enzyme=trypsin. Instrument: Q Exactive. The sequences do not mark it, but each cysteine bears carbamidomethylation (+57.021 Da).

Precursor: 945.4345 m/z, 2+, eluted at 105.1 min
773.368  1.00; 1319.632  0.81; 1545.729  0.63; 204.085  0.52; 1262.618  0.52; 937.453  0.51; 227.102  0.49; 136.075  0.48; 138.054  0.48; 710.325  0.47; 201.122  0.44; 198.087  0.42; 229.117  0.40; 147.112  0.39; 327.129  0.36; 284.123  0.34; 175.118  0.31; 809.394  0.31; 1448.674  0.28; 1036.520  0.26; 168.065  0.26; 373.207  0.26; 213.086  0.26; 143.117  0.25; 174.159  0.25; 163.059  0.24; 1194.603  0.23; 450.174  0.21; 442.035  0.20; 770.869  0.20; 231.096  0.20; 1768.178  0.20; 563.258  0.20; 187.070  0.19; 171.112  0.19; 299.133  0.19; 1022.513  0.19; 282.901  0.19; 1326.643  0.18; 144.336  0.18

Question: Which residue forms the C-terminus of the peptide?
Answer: Arginine [R].

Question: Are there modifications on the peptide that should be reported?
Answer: None to report.

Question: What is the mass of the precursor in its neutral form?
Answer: The neutral mass is 1888.854 Da, from (m/z − 1.00728) × 2.

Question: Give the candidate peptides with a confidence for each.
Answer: GGTEPEGPEVQVFLCDR
Chance of being right: 0.99
Alternatives: nothing close

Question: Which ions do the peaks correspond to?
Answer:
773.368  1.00 [y13(2+)]; 1319.632  0.81 [y11]; 1545.729  0.63 [y13]; 204.085  0.52 [none]; 1262.618  0.52 [y10]; 937.453  0.51 [y7]; 227.102  0.49 [internal EP]; 136.075  0.48 [none]; 138.054  0.48 [none]; 710.325  0.47 [y5]; 201.122  0.44 [internal EV-28]; 198.087  0.42 [b3-18]; 229.117  0.40 [internal EV]; 147.112  0.39 [none]; 327.129  0.36 [b4-18]; 284.123  0.34 [internal PEG]; 175.118  0.31 [y1]; 809.394  0.31 [y6]; 1448.674  0.28 [y12]; 1036.520  0.26 [y8]; 168.065  0.26 [none]; 373.207  0.26 [none]; 213.086  0.26 [internal TE-18]; 143.117  0.25 [none]; 174.159  0.25 [none]; 163.059  0.24 [none]; 1194.603  0.23 [none]; 450.174  0.21 [y3]; 442.035  0.20 [none]; 770.869  0.20 [none]; 231.096  0.20 [internal TE]; 1768.178  0.20 [none]; 563.258  0.20 [y4]; 187.070  0.19 [internal EG]; 171.112  0.19 [none]; 299.133  0.19 [none]; 1022.513  0.19 [none]; 282.901  0.19 [none]; 1326.643  0.18 [none]; 144.336  0.18 [none]

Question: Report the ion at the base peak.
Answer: m/z 773.368 corresponds to y13(2+), i.e. the last 13 residues (PEGPEVQVFLCDR), charge 2+.

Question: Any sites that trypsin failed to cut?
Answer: None.